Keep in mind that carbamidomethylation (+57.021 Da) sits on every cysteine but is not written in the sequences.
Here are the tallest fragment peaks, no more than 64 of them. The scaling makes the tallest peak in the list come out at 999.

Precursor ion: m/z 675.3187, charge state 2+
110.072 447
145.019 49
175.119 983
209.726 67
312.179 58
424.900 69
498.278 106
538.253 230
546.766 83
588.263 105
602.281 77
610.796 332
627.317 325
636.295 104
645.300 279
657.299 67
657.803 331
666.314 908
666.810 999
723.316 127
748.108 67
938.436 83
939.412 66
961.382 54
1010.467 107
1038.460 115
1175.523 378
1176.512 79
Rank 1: EQHGRDESVHR (prob. 0.99)
Formula: C53H84N22O20
Calculated monoisotopic mass: 1348.6232 Da
Mass error: -0.3 ppm
Matched intensity: 82%
Bond coverage: 6 of 10
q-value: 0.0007
Source protein: Probable D-lactate dehydrogenase, mitochondrial (LDHD, Q86WU2)
Neutral mass: 1348.623 Da
Ion assignments:
175.119 y1
312.179 y2
498.278 y4
627.317 y5
546.766 y9^2
610.796 y10^2
723.316 b6
1038.460 b9
1175.523 b10
588.263 b10^2
938.436 y8-NH3
538.253 y9-NH3^2
602.281 y10-NH3^2
1010.467 a9
666.314 prec-H2O^2
666.810 prec-NH3^2
110.072 Imm-H

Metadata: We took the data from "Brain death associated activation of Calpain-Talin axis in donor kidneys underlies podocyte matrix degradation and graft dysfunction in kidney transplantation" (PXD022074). The sample was obtained from Homo sapiens. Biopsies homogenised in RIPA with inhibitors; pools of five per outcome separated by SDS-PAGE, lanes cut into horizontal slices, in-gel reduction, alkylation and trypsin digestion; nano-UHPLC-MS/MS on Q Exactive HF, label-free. The sample: run type: fraction series; material: kidney cortex biopsy, pooled; fraction: gel slice 14. The peptides result from digestion with trypsin. Spectra from Q Exactive HF.